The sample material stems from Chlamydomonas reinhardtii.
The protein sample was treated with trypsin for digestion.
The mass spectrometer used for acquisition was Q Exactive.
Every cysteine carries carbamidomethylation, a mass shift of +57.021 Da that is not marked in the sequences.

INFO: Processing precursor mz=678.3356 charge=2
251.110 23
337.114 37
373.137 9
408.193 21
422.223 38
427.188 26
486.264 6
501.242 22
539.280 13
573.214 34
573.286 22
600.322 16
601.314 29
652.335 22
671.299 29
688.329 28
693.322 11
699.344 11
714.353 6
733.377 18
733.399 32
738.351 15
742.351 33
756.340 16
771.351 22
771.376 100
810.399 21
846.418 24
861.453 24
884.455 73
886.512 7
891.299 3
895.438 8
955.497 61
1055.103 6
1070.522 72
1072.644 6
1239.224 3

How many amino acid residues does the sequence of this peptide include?
12 amino acid residues.

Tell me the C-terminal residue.
Arginine, R.

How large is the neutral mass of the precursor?
1354.657 Da. Working: subtract the proton mass 1.00728 from the m/z, then multiply by 2.

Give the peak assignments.
y3 +YYR = 501.242; y5 +NV = 714.353; y6 +G = 771.376; y7 +L = 884.455; y8 +A = 955.497; y9 +D = 1070.522; b8 = 756.340

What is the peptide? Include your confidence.
VGEDALGNVYYR [99%]